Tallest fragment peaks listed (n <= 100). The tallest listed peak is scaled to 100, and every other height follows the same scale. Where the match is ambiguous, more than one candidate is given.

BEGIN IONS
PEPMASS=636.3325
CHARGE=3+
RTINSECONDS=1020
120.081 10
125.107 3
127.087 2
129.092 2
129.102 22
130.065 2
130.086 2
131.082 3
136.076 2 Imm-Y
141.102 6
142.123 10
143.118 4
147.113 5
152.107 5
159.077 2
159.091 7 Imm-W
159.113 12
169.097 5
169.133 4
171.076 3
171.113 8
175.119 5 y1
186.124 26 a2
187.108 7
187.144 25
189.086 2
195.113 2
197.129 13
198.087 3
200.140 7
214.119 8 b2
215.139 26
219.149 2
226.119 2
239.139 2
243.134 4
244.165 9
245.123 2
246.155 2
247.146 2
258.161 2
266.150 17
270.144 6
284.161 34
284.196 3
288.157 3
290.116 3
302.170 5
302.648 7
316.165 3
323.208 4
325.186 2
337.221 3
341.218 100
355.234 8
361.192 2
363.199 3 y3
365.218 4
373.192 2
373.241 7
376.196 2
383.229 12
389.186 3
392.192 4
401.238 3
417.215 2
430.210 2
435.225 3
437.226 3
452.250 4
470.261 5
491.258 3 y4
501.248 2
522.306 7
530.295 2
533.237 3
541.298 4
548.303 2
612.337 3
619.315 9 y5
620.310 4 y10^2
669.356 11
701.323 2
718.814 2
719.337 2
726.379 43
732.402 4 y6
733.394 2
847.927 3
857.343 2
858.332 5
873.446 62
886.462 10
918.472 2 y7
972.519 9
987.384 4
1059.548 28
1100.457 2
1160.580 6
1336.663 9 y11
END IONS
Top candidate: NVASAKPYGTWLQQSTR - 90%
Elemental formula: C84H131N25O26; Bonds covered: 9 of 16; Species: Brachypodium distachyon; Order taken from the database: N1-V2, A3-K6, Y8-T10, S15-T16

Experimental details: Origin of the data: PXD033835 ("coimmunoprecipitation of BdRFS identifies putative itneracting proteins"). The sample originates from Brachypodium distachyon. Experimental condition: material: leaf; health: healthy; extract: co-immunoprecipitation eluate, in-gel trypsin digest. Proteins were subjected to digestion with trypsin. The measurements used Q Exactive HF as the mass spectrometer and HCD for fragmentation.